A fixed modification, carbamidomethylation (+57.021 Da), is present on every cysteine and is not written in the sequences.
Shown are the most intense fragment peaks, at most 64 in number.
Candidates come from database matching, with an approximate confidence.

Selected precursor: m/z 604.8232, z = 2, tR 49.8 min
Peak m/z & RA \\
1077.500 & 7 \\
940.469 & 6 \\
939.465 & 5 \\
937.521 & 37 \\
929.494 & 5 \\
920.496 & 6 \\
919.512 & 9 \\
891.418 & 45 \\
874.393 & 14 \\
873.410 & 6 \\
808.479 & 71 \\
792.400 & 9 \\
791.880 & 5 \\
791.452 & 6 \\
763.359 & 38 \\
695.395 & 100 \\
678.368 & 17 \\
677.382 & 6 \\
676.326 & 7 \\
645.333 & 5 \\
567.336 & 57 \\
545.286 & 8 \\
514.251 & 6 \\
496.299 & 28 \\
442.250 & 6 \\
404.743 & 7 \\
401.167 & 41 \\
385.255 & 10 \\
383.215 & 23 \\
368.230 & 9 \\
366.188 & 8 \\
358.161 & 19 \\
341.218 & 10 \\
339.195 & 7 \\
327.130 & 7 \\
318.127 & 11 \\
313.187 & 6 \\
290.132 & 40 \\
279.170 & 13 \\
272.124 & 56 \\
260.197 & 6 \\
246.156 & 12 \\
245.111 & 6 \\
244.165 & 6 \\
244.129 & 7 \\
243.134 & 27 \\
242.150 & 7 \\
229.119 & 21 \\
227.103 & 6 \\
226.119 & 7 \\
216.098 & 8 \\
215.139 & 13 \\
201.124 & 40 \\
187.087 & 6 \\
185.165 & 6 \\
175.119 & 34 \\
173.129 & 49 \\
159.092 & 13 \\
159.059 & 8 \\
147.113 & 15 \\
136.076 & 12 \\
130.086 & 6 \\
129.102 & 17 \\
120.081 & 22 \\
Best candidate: (carb)-DLEIQALHAR
Confidence: high, 99%
Mods: carbamylation on the N-terminus
Formula: C51H85N17O17
Precursor mass error: +0.8 ppm
Share of listed intensity explained: 51%
Source protein: Thyroid receptor-interacting protein 11 (TRIP11, Q15643)
Measured neutral mass: 1207.632 Da
Order not shown by the fragments: D1-L2
Explained peaks:
| m/z | ion |
|---|---|
| 175.119 | y1 |
| 215.139 | internal LE-CO |
| 242.150 | internal IQ |
| 243.134 | internal LE |
| 244.129 | a2 |
| 246.156 | y2 |
| 272.124 | b2 |
| 313.187 | internal IQA |
| 366.188 | y3-NH3 |
| 383.215 | y3 |
| 401.167 | b3 |
| 404.743 | y7++ |
| 496.299 | y4 |
| 514.251 | b4 |
| 567.336 | y5 |
| 678.368 | y6-NH3 |
| 695.395 | y6 |
| 791.452 | y7-NH3 |
| 808.479 | y7 |
| 919.512 | y8-H2O |
| 920.496 | y8-NH3 |
| 937.521 | y8 |

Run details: The origin of the sample is Homo sapiens. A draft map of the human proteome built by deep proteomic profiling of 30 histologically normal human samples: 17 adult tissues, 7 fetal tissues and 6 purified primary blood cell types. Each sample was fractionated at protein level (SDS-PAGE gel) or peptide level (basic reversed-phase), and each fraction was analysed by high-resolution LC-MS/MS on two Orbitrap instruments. Digestion protease: trypsin. Fragmented using HCD.